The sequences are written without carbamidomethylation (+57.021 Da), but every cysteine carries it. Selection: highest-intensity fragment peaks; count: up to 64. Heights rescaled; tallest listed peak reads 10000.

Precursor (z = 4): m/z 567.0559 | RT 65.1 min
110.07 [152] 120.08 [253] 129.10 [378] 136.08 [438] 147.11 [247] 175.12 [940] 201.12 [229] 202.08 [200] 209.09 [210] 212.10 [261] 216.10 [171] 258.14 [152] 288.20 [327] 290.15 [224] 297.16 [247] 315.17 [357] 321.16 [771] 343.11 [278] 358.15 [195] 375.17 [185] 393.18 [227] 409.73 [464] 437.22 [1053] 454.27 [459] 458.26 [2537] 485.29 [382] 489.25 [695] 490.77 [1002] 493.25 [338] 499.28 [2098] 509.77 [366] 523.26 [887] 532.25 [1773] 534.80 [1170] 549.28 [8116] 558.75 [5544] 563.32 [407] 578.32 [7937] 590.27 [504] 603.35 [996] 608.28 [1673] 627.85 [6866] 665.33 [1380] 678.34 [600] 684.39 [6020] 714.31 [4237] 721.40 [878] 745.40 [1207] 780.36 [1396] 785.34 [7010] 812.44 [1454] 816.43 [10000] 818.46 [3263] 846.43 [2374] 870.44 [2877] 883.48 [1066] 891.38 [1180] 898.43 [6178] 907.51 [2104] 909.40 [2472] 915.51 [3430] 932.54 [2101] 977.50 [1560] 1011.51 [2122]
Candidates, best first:
  RPTDEDAILVSAPATSRPNVR, probability 90%
PTMs: none | Chemical formula: C95H161N31O33 | Precursor mass error: +3.2 ppm | Share of listed intensity explained: 44% | Bonds covered: 9 of 20 | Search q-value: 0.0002 | Protein match: protein-serine/threonine phosphatase (BN1205_017620, B9PHR8) | Protein positions: 186-206 | Species: Toxoplasma gondii
Peaks accounted for: y1 at 175.12; PN internal at 212.10; b7 2+ at 393.18; y4 at 485.29; y9-NH3 2+ at 490.77; y9 2+ at 499.28; y10 2+ at 534.80; y11 2+ at 578.32; y12 2+ at 627.85; y13 2+ at 684.39; b6 at 714.31; b7 at 785.34; y7-NH3 at 812.44; a8 at 870.44; y8-NH3 at 883.48; b8 at 898.43; b9 at 1011.51

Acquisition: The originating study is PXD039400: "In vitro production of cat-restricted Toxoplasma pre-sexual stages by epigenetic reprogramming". Species listed for the study: Homo sapiens and Toxoplasma gondii RH. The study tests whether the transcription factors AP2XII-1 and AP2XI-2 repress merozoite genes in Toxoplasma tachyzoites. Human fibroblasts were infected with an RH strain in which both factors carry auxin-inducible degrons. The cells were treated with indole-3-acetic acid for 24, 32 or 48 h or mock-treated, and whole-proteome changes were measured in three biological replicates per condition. The sample: strain: RH AP2XII-1 mAID / AP2XI-2 mAID; material: infected human foreskin fibroblast cells; genotype: AP2XII-1 and AP2XI-2 conditional double knockdown (auxin-inducible degron); treatment: indole-3-acetic acid (AP2 depletion); time: 48 h; medium: DMEM with 10% fetal bovine serum. Peptides were produced with trypsin as the protease. Recorded on Q Exactive HF.